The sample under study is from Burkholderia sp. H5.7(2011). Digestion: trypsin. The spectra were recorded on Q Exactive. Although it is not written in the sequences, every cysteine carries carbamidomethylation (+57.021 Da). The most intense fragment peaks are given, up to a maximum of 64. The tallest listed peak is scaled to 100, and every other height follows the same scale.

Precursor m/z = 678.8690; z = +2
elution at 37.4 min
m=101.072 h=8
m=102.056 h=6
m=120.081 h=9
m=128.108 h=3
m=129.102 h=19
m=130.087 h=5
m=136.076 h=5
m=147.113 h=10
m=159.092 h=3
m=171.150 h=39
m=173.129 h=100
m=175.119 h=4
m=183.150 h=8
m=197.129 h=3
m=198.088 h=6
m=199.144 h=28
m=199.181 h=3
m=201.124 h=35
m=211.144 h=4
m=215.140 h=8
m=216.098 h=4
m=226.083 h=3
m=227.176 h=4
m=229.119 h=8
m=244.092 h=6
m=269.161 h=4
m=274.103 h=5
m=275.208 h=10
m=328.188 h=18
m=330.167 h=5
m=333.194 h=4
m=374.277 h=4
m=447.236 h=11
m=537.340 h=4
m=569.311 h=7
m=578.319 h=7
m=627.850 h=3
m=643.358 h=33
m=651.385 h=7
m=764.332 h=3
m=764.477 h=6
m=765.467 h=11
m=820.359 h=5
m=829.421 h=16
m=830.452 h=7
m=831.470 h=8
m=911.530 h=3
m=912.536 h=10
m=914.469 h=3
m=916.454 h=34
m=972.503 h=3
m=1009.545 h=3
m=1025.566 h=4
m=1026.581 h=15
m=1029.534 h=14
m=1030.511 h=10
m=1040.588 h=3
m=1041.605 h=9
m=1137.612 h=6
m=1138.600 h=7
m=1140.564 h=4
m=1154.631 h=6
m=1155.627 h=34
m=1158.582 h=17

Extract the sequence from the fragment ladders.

Given a precursor m/z of 678.8690 and a charge of 2+, the neutral mass equals 1355.723 Da.

y-ion series, C-terminus onward, starting at 19.018 (water plus a proton):
y1 147.113: +128.095 = K
y2 333.194: +186.081 = W
y(n) 447.236: +114.042 = a mass that would fit N, or G + G
y(n) 643.358: +196.122 = a gap that may be P + V (this step gives no order)
y(n) 829.421: +186.063 = a gap that may be W, or A + D, or E + G (this step gives no order)
y(n) 916.454: +87.033 = S
y(n) 1029.534: +113.080 = L/I
y(n) 1158.582: +129.048 = E
Step from the last y ion to MH+: 198.15 = a mass that would fit V + V

b ions: N-terminus first, starting mass one proton (1.007):
b2 199.144: +198.137 = a mass that would fit V + V
b3 328.188: +129.044 = E

Together the steps give (198.137 Da)ELS(186.063 Da)(196.122 Da)(114.042 Da)WK, with each open stretch written as its mass. L = Leu or Ile.

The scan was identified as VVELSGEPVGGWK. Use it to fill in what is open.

VV accounts for the 198.137 gap (calc. 198.137).
GE accounts for the 186.063 gap (calc. 186.064).
PV accounts for the 196.122 gap (calc. 196.121).
GG accounts for the 114.042 gap (calc. 114.043).
Total: 1355.709 Da calculated, 1355.723 Da from the precursor.

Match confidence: good
Ions assigned: 147.113 = y1 | 333.194 = y2 | 447.236 = y4 | 643.358 = y6 | 829.421 = y8 | 916.454 = y9 | 1029.534 = y10 | 1158.582 = y11 | 199.144 = b2 | 328.188 = b3 | 129.102 = y1-H2O | 130.087 = y1-NH3 | 1140.564 = y11-H2O | 171.150 = a2 | 274.103 = SGE internal | 102.056 = imm. E | 159.092 = imm. W
Likely interfering peptide: TVENFLNYVKK (2+, m/z 677.88): 201.124 = b2 | 275.208 = y2 | 330.167 = b3 | 374.277 = y3 | 537.340 = y4 | 651.385 = y5 | 1154.631 = y9